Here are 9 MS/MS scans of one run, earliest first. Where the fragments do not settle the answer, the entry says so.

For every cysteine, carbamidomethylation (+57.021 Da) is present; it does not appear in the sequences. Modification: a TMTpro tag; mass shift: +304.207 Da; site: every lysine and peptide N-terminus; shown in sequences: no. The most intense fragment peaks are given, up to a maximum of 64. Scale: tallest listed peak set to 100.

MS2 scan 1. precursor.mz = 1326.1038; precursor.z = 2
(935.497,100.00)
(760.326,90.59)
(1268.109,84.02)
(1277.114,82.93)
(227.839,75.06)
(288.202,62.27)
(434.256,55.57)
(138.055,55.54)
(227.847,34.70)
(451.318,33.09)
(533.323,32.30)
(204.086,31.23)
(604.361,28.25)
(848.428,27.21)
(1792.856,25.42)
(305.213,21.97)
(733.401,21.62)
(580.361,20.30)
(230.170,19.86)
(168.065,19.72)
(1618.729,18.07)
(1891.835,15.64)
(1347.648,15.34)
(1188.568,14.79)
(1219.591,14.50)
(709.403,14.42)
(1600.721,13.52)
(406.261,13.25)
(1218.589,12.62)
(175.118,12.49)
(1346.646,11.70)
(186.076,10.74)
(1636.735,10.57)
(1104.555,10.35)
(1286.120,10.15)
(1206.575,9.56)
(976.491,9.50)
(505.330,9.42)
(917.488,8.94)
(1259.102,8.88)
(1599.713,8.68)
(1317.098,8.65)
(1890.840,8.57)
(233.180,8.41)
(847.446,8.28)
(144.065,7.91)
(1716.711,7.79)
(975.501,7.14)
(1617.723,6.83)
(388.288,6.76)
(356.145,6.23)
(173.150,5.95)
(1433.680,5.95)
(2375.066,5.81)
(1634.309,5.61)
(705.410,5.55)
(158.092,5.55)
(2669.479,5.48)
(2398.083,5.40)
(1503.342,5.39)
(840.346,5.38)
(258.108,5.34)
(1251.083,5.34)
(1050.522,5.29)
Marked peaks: whole tag 305.213; internal PEE 356.145; a1 406.261; b1 434.256; y1 451.318; a2 505.330; b2 533.323; y2 580.361; b3 604.361; a4 705.410; y3 709.403; b4 733.401; b5 848.428; y5-H2O 917.488; y5 935.497; b6 976.491; y6 1050.522; b7 1104.555; y8-H3PO4 1206.575; b8 1218.589; b8 13C 1219.591; prec-NH3++ 1317.098; b9 1346.646; b9 13C 1347.648; b12-H3PO4 1617.723; b12-H3PO4 13C 1618.729
Possible identities: {"EVAEN[+0.9840]QQNQS[+79.9663]SDPEEEK picked at isotope +1": "65%", "EVAENQQ[+0.9840]NQS[+79.9663]SDPEEEK picked at isotope +1": "10%", "EVAENQ[+0.9840]QNQS[+79.9663]SDPEEEK picked at isotope +1": "10%"}
From protein: Band 4.1-like protein 2 (EPB41L2, O43491)
Protein positions: 29-45
Measured neutral mass: 2650.193 Da (M+1 peak)

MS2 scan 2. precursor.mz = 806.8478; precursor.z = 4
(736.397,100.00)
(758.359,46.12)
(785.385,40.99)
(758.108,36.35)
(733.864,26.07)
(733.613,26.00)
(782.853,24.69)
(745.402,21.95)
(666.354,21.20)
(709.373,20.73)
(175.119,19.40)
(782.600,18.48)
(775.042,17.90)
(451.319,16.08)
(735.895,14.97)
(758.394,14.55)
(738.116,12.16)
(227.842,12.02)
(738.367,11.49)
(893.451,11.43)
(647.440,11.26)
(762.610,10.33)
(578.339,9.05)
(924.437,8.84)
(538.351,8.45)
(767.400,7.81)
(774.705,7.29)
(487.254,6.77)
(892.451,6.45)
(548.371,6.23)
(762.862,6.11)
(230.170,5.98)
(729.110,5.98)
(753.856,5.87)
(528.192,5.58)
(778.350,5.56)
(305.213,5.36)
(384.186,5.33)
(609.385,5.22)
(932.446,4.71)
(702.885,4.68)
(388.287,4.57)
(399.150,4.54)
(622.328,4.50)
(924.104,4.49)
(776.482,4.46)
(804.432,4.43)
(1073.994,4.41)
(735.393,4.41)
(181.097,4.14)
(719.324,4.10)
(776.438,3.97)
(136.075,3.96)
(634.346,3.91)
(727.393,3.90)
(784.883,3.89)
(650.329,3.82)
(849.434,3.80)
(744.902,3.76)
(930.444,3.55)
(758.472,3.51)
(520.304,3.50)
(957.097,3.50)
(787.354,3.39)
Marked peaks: whole tag 305.213; y1 451.319; b7-H3PO4++ 487.254; y3 647.440; y9++ 702.885; y10-H2O++ 758.394; y4-H2O 758.472; y10++ 767.400; y4 776.482
Possible identities: {"GEAERGS[+79.9663]GGS[+79.9663]S[+79.9663]GDELREDDEPVK": "70%"}
Measured neutral mass: 3223.362 Da

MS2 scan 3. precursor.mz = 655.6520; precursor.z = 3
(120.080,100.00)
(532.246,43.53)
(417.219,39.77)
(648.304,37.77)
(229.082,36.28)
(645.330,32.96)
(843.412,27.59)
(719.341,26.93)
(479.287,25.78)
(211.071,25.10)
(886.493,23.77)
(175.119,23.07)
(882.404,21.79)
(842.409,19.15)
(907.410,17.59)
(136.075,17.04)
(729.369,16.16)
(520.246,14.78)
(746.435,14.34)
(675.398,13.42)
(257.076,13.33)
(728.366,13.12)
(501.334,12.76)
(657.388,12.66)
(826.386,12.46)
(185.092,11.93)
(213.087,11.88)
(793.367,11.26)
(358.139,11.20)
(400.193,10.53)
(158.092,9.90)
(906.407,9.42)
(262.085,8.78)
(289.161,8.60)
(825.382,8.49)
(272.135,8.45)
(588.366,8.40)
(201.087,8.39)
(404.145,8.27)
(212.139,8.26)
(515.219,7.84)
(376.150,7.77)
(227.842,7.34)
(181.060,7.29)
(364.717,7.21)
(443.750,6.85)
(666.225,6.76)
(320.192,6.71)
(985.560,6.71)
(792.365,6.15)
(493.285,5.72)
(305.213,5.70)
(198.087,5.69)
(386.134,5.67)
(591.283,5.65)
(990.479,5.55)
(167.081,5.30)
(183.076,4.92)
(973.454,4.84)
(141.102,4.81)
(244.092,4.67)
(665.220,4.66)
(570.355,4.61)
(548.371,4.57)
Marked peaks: Y immonium 136.075; y1-NH3 158.092; y1 175.119; whole tag 305.213; b2 501.334; y6 520.246; b3-H2O 570.355; b3 588.366; y7 591.283; y8 648.304; b4-H2O 657.388; b4 675.398; y9 719.341; b5 746.435; y10 882.404; b7-H3PO4 886.493; b8-H3PO4 985.560
Possible identities: {"PVSSAAS[+79.9663]VYAGAGGSGSR": "98%"}
Monoisotopic mass: 1963.9325 Da
Intensity explained: 28%
Cleavages seen: 10 of 17
From protein: Keratin, type I cytoskeletal 18 (KRT18, P05783)
Protein positions: 28-45
Measured neutral mass: 1963.934 Da
Order not shown by the fragments: P1-V2, A6-V8, G13-S17

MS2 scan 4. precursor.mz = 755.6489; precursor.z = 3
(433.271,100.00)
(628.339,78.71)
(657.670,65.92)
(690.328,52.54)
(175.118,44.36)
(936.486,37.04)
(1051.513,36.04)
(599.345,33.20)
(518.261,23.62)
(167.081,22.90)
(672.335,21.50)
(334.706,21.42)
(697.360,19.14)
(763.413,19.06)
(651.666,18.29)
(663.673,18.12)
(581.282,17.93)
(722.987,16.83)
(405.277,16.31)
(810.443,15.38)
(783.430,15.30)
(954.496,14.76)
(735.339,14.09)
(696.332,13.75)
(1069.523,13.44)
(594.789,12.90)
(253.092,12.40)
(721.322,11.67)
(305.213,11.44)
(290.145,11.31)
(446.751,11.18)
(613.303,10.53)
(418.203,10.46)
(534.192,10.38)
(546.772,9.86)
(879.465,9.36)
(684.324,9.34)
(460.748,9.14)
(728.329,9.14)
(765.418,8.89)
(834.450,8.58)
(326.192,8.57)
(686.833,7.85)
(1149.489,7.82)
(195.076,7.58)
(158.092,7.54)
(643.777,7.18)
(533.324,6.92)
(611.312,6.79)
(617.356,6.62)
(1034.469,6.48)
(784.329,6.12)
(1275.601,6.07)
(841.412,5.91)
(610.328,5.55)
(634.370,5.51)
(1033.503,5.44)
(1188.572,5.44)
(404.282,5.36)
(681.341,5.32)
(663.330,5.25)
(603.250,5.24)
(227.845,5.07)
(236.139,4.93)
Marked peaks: y1-NH3 158.092; y1 175.118; internal HD 253.092; y2 290.145; whole tag 305.213; a1 405.277; y3 418.203; b1 433.271; b6-H3PO4++ 460.748; b7-H3PO4++ 518.261; b8-H3PO4++ 546.772; b3-H2O 599.345; y5-H2O 610.328; y5-NH3 611.312; b3 617.356; y5 628.339; y11-H3PO4++ 643.777; y6-H3PO4 697.360; prec-H3PO4+++ 722.987; b5-H3PO4 783.430; y7-H3PO4 810.443; y9-H3PO4 1034.469; y10-H3PO4 1149.489
Possible identities: {"QPSPS[+79.9663]HDGS[+79.9663]LS[+79.9663]PLQDR": "80%", "QPS[+79.9663]PSHDGS[+79.9663]LS[+79.9663]PLQDR": "20%"}
The peaks do not settle the modification site.
From protein: Protein phosphatase 1 regulatory subunit 14A (PPP1R14A, Q96A00)
Protein positions: 126-141
Measured neutral mass: 2263.925 Da

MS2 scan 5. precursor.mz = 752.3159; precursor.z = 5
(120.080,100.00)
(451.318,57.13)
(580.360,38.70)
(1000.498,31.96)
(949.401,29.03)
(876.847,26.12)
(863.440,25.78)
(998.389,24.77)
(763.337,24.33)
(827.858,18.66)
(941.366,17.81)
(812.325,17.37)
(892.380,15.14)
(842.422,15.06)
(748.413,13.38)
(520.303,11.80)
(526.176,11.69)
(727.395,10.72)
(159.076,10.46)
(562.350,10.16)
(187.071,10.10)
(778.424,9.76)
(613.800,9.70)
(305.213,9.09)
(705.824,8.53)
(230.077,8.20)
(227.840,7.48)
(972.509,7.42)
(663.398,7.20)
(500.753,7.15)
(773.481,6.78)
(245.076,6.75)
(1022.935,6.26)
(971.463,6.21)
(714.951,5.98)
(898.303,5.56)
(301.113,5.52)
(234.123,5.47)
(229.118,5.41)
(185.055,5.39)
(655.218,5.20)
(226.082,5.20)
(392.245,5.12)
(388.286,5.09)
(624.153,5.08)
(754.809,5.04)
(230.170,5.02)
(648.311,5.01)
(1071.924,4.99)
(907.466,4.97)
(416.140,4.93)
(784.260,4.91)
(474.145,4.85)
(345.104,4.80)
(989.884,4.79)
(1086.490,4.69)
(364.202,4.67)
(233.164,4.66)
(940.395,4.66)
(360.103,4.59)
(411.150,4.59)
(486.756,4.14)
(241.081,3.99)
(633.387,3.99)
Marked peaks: F immonium 120.080; internal DA-CO 159.076; internal DA 187.071; internal LD 229.118; internal ND 230.077; internal DE 245.076; internal DAN 301.113; whole tag 305.213; internal NDD 345.104; internal DDE 360.103; y3++ 364.202; b1 392.245; internal DAND 416.140; y1 451.318; internal NDDE 474.145; b6++ 500.753; b2 520.303; y2-H2O 562.350; y2 580.360; b8++ 613.800; internal PES[+79.9663]DD 624.153; b3 633.387; b9-H3PO4++ 648.311; y3-CH4SO 663.398; b10-H3PO4++ 705.824; y3 727.395; b4 748.413; b10++ 754.809; b11-H3PO4++ 763.337; y4-CH4SO 778.424; b11++ 812.325; b12-H3PO4++ 827.858; y4 842.422; b5 863.440; b12++ 876.847; b13-H3PO4++ 892.380; y5-CH4SO 907.466; b13++ 941.366; b14-H3PO4++ 949.401; y5 971.463; a6 972.509; b14-NH3++ 989.884; b14++ 998.389; b6 1000.498; b15-H3PO4++ 1022.935; b15++ 1071.924; y6 1086.490
Possible identities: {"SQLDDHPES[+79.9663]DDEENFIDANDDEDM[+15.9949]EK picked at isotope +1": "95%"}
Monoisotopic mass: 3755.5439 Da
Intensity explained: 88%
Cleavages seen: 19 of 25
From protein: CCAAT/enhancer-binding protein zeta (CEBPZ, Q03701)
Protein positions: 621-646
Measured neutral mass: 3756.543 Da (M+1 peak)
Order not shown by the fragments: P7-E8, S9-D10, I16-D20

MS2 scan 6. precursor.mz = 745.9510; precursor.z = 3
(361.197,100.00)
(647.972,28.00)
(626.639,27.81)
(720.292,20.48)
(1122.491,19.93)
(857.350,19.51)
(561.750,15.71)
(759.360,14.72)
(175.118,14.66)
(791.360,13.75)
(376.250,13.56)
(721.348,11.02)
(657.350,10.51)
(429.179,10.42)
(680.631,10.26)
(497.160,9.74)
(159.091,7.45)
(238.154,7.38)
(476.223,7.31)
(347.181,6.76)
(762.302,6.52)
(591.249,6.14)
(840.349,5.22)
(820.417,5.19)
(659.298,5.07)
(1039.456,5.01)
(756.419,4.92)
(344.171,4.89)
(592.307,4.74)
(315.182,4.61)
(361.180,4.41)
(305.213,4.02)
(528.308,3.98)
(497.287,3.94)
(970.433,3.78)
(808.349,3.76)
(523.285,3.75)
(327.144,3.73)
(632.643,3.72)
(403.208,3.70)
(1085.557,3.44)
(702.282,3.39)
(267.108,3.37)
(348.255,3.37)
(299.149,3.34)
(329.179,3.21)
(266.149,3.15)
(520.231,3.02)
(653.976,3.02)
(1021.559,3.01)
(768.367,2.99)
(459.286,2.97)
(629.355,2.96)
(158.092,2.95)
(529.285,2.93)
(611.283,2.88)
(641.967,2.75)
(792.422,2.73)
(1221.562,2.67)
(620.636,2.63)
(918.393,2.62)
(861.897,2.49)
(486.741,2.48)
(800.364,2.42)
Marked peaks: y1-NH3 158.092; W immonium 159.091; y1 175.118; internal HE 267.108; whole tag 305.213; y2-NH3 344.171; a1 348.255; y2 361.197; b1 376.250; y6++ 429.179; b2-CH4SO 459.286; y3 476.223; internal HEDD 497.160; y8-H3PO4++ 520.231; b2 523.285; y4 591.249; b3-H3PO4 592.307; y5-H2O 702.282; y5 720.292; b4-H3PO4 721.348; b5-H3PO4 820.417; y6 857.350; b5 918.393; y7 970.433; y8-H3PO4 1039.456
Possible identities: {"AM[+15.9949]S[+79.9663]EVT[+79.9663]S[+79.9663]LHEDDWR": "99%"}
Monoisotopic mass: 2234.8318 Da
Intensity explained: 51%
Cleavages seen: 10 of 13
From protein: Lipolysis-stimulated lipoprotein receptor (LSR, Q86X29)
Protein positions: 430-443
Measured neutral mass: 2234.831 Da
Order not shown by the fragments: S3-V5, T6-S7

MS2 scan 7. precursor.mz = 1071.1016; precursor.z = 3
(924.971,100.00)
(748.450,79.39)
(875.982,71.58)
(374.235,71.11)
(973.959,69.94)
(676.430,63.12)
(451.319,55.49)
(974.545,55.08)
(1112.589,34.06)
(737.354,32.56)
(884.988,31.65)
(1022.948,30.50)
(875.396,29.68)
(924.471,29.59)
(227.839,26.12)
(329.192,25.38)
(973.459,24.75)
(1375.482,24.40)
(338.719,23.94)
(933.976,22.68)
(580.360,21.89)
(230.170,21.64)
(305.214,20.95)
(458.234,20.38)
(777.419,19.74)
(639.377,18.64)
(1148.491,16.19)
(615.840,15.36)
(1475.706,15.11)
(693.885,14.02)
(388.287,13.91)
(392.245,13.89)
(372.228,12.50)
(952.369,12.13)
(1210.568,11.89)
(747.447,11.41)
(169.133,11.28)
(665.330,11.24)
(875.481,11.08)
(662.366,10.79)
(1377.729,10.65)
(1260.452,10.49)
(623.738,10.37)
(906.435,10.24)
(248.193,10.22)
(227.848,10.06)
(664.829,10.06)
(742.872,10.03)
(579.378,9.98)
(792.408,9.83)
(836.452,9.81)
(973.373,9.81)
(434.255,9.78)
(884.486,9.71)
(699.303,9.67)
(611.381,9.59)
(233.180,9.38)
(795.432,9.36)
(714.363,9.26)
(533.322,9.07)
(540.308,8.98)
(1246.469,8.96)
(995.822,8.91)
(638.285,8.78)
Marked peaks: whole tag 305.214; y3 329.192; b4-H3PO4++ 372.228; y4 458.234; b9-H3PO4++ 615.840; b9++ 664.829; b9++ 13C 665.330; b11-H3PO4++ 693.885; y7-H3PO4 699.303; b10++ 714.363; b11++ 742.872; b12++ 792.408; b14-H3PO4++ 836.452
Possible identities: {"RAQT[+79.9663]ASSIEVGVGEPVS[+79.9663]S[+79.9663]DS[+79.9663]GDEGPR": "75%", "RAQTAS[+79.9663]SIEVGVGEPVS[+79.9663]S[+79.9663]DS[+79.9663]GDEGPR": "5%", "RAQTASS[+79.9663]IEVGVGEPVS[+79.9663]S[+79.9663]DS[+79.9663]GDEGPR": "5%"}
The peaks do not settle the modification site.
From protein: Serine/threonine-protein kinase WNK2 (WNK2, Q9Y3S1)
Protein positions: 1827-1852
Measured neutral mass: 3210.283 Da

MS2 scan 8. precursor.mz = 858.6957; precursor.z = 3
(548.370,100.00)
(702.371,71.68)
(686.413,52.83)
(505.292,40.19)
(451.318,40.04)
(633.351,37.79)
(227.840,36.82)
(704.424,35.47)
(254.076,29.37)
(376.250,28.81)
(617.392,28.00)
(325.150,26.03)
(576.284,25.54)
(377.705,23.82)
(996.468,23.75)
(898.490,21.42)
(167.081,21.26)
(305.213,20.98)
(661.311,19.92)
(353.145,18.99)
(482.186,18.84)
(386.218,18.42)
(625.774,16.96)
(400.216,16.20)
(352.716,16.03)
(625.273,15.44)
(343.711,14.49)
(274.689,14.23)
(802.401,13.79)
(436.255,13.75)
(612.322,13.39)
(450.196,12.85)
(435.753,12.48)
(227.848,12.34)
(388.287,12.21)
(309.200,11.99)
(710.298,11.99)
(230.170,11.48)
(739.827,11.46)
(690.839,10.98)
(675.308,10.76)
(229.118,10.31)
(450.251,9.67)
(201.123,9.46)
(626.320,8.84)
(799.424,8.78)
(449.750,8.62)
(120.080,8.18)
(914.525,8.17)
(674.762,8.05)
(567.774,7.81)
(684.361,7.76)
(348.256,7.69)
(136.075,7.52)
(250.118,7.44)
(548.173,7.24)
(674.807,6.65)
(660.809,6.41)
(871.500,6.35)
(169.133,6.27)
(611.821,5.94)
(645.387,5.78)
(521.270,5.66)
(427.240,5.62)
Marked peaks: internal VE-CO 201.123; internal VE 229.118; y2++ 274.689; whole tag 305.213; y3-H3PO4++ 309.200; a1 348.256; y4-H3PO4++ 352.716; b1 376.250; y1 451.318; b2 505.292; y2 548.370; y3-H3PO4 617.392; b3 633.351; b4-H3PO4 702.371; y4-H3PO4 704.424; b5-H3PO4 799.424; y4 802.401; b6-H3PO4 898.490; b6 996.468
Possible identities: {"AEQS[+79.9663]PVS[+79.9663]S[+79.9663]DVEVSS[+79.9663]PK": "98%"}
Monoisotopic mass: 2573.0639 Da
Intensity explained: 46%
Cleavages seen: 7 of 15
From protein: Zinc finger protein 423 (ZNF423, Q2M1K9)
Protein positions: 601-616
Measured neutral mass: 2573.065 Da
Order not shown by the fragments: S4-V6, S7-V12, S13-S14

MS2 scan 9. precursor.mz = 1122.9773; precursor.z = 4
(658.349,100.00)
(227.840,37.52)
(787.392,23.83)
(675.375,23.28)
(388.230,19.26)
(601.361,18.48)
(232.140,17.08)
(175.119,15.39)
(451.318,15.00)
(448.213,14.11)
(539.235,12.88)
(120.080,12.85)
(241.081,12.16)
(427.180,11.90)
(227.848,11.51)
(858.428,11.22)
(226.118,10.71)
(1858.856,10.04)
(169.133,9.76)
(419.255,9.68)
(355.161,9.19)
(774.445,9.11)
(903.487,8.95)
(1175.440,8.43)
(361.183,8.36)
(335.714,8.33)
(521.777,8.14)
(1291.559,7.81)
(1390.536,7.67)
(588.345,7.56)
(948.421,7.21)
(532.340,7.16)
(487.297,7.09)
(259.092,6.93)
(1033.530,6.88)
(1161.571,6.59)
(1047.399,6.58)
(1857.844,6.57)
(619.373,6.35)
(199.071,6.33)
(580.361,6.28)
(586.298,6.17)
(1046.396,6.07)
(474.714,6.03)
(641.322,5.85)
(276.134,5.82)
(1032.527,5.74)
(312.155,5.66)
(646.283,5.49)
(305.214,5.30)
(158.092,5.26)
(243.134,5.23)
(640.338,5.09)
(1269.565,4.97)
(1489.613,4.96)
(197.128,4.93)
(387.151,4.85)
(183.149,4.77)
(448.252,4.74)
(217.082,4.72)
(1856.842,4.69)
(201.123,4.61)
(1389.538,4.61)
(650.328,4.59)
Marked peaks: F immonium 120.080; y1-NH3 158.092; y1 175.119; whole tag 305.214; internal PVD 312.155; internal PQE 355.161; internal QEE 387.151; y3 388.230; internal PVDD 427.180; y4 487.297; y5 588.345; y6-NH3 658.349; y6 675.375; y7 774.445; y8 903.487; b6-H3PO4 948.421; y9 1032.527; y9 13C 1033.530; b6 1046.396; b6 13C 1047.399; y10 1161.571; b7 1175.440; b9-H3PO4 1291.559; b9 1389.538; b9 13C 1390.536; y16-H2O 1856.842; y16-NH3 1857.844; y16-NH3 13C 1858.856
Possible identities: {"ENDS[+79.9663]SEEVDVFQGSS[+79.9663]PVDDIPQEETEEEEVSTVNVR picked at isotope +1": "35%", "ENDSS[+79.9663]EEVDVFQGSS[+79.9663]PVDDIPQEETEEEEVSTVNVR picked at isotope +1": "15%", "ENDS[+79.9663]SEEVDVFQGSSPVDDIPQEET[+79.9663]EEEEVSTVNVR picked at isotope +1": "15%", "ENDS[+79.9663]SEEVDVFQGS[+79.9663]SPVDDIPQEETEEEEVSTVNVR picked at isotope +1": "10%"}
The peaks do not settle the modification site.
Measured neutral mass: 4487.880 Da (M+1 peak)

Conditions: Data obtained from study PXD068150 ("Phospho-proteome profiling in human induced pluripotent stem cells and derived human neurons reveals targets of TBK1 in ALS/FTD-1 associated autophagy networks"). Sample origin: Homo sapiens. Conditions of this sample: method: TMTpro 18-plex, Orbitrap HCD MS2. Peptides were produced with trypsin as the protease. Dissociation method: HCD.